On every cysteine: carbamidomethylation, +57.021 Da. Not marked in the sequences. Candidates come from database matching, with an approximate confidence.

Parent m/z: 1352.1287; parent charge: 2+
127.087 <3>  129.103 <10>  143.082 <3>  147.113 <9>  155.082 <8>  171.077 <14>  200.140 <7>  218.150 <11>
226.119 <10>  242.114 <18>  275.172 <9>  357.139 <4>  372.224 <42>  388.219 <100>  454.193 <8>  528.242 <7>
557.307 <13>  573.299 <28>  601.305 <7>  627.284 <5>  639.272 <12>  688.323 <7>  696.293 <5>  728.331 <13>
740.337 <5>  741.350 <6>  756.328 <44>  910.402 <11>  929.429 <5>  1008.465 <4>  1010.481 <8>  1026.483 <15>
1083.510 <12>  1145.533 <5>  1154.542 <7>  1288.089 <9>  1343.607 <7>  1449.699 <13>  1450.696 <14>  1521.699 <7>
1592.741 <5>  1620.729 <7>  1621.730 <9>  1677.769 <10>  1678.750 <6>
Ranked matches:
1. GAP(ox)GDRGEPGPP(ox)GPAGFAGPP(ox)GADGQP(ox)GAK [likely]
Measured neutral mass: 2702.243 Da
Fragment assignments:
* 127.087 = PG-CO internal
* 129.103 = y1-H2O
* 143.082 = P(ox)G-CO internal
* 147.113 = y1
* 155.082 = PG internal
* 171.077 = P(ox)G internal
* 200.140 = y2-H2O
* 218.150 = y2
* 226.119 = GPA internal
* 242.114 = b3
* 275.172 = y3
* 357.139 = AP(ox)GD internal
* 388.219 = y4
* 454.193 = PP(ox)GAD internal
* 573.299 = y6
* 627.284 = b7
* 688.323 = y7
* 728.331 = a8
* 741.350 = y8-H2O
* 756.328 = b8
* 910.402 = b10
* 929.429 = y10
* 1008.465 = b23^2
* 1026.483 = y11
* 1083.510 = y12
* 1145.533 = y25^2
* 1154.542 = y13
* 1288.089 = y28^2
* 1343.607 = prec-NH3^2
* 1592.741 = a18
* 1620.729 = b18
* 1621.730 = b18+i
* 1677.769 = b19

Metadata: Organism of origin: Homo sapiens. The sample: material: anterior tibialis tendon; extract: fascicle (laser capture). The peptides come from proteins digested with trypsin. These spectra were measured on Q Exactive.